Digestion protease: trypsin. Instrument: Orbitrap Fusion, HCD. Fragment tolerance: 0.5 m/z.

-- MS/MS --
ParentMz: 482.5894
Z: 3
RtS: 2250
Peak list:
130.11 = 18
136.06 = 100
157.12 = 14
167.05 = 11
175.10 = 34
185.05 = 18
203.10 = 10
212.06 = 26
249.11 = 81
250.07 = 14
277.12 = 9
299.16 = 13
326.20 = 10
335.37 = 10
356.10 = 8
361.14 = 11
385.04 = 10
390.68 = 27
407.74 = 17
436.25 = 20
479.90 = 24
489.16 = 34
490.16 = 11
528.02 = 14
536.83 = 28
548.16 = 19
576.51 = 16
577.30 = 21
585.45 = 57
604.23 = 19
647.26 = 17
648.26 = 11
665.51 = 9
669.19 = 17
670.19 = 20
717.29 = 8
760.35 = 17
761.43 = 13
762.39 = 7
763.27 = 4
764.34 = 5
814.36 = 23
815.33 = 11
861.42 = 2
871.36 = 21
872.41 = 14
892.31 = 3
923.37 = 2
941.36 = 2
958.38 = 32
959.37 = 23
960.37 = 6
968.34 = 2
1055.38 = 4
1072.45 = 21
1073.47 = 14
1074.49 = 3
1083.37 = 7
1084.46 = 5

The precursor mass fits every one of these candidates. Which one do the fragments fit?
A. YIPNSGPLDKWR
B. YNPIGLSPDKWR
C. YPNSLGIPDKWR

Choice A (YIPNSGPLDKWR).

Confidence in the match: 99%
Peak labels:
y(1)	175.10
y(2)	361.14
y(3)	489.16
y(4)	604.23
y(5)	717.29
y(6)	814.36
y(6)(2+)	407.74
y(7)	871.36
y(7)(2+)	436.25
y(8)	958.38
y(8)(2+)	479.90
y(9)	1072.45
y(9)(2+)	536.83
y(10)(2+)	585.45
y(10)(3+)	390.68
b(2)	277.12
y(9)-NH3	1055.38
a(2)	249.11
b(3)-H2O or b(7)-H2O(2+)	356.10
imm(Y)	136.06
y(3) M+1	490.16
y(6) M+1	815.33
y(7) M+1	872.41
y(8) M+1	959.37
y(9) M+1	1073.47